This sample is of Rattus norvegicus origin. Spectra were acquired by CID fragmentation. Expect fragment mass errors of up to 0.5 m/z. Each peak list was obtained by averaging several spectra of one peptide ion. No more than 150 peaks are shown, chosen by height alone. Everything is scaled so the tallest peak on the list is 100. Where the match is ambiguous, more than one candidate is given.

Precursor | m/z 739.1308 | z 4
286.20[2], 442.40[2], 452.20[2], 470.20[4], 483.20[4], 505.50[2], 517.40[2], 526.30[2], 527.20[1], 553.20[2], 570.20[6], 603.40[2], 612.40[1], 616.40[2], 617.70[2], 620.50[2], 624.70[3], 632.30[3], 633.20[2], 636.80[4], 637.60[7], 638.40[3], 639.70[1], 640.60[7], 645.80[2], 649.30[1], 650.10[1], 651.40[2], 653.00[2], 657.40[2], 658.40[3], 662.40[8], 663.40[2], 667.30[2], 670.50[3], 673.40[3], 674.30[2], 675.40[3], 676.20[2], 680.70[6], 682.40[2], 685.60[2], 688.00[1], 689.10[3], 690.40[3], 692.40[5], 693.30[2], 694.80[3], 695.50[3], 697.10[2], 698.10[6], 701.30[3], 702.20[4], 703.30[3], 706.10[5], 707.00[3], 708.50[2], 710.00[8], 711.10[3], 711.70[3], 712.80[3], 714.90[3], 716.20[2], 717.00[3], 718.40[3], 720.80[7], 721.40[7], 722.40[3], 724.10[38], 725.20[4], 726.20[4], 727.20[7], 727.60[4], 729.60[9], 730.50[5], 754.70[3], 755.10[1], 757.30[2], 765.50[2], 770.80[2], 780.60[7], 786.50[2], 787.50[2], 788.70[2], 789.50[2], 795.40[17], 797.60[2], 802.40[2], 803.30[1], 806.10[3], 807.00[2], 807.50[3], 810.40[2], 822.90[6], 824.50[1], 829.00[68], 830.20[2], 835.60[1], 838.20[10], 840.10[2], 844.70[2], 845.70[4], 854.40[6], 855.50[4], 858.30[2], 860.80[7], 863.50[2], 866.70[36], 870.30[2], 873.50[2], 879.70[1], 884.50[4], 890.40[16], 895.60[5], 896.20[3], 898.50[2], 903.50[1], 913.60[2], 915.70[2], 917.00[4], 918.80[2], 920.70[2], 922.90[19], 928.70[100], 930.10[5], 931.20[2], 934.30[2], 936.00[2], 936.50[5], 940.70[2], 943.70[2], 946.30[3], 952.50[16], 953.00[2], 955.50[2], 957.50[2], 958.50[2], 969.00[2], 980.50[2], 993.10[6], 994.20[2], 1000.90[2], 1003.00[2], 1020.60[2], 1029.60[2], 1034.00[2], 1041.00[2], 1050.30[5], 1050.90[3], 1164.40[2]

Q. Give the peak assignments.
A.
928.70 y27+++
829.00 y24+++
724.10 y14++
866.70 y25+++ or b18++
795.40 y23+++
890.40 y26+++
838.20 y16++
710.00 y20+++
470.20 b5+
807.50 y7+

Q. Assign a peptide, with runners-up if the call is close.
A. VADALTNAASHLDDLPGALSTLSDLHAHK 0.99

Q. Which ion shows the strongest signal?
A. You are looking at y27+++ at m/z 928.70, which corresponds to the last 27 residues (DALTNAASHLDDLPGALSTLSDLHAHK), charge 3+.

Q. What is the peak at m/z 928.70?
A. m/z 928.70 is due to y27+++, that is, the last 27 residues (DALTNAASHLDDLPGALSTLSDLHAHK), charge 3+.